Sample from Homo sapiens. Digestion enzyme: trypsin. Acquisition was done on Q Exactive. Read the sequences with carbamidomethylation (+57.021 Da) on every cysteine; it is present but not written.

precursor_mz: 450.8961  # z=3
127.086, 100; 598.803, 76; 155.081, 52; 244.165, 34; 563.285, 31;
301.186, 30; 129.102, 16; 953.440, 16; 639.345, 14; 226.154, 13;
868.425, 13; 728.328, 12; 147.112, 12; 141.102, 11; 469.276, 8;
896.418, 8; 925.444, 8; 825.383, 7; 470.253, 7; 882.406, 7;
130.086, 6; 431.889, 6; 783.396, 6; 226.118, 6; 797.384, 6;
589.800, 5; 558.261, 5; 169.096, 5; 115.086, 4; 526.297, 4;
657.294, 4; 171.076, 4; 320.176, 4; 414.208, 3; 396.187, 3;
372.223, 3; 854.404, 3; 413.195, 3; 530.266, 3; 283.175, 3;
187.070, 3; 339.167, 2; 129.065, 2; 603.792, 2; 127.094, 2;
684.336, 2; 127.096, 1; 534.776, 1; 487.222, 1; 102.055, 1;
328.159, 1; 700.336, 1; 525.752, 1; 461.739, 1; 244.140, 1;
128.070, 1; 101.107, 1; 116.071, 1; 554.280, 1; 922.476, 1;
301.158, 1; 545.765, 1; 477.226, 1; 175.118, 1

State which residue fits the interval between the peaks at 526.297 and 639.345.
The spacing comes out at 113.048. That corresponds to proline (P) with oxidation, residue mass 113.048.

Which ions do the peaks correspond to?
147.112 [y1]; 244.165 [y2]; 301.186 [y3]; 372.223 [y4]; 469.276 [y5]; 526.297 [y6]; 639.345 [y7]; 320.176 [y7++]; 783.396 [y9]; 470.253 [y10++]; 534.776 [y11++]; 563.285 [y12++]; 598.803 [y13++]; 431.889 [y14+++]; 155.081 [b2]; 226.118 [b3]; 825.383 [b9]; 413.195 [b9++]; 882.406 [b10]; 525.752 [b12++]; 129.102 [y1-H2O]; 130.086 [y1-NH3]; 226.154 [y2-H2O]; 283.175 [y3-H2O]; 922.476 [y10-NH3]; 461.739 [y10-NH3++]; 554.280 [y12-H2O++]; 589.800 [y13-H2O++]; 127.086 [a2]; 797.384 [a9]; 854.404 [a10]; 129.065 [internal AG]; 141.102 [internal PA-CO]; 169.096 [internal PA]; 171.076 [internal P[Oxidation]G]; 187.070 [internal GE]; 339.167 [internal P[Oxidation]GPA]; 396.187 [internal P[Oxidation]GPAG]; 414.208 [internal AGER]; 101.107 [immonium K]; 102.055 [immonium E]

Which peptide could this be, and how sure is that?
GPAGERGSP[Oxidation]GPAGPK
Certainty: fairly high
Other contenders: none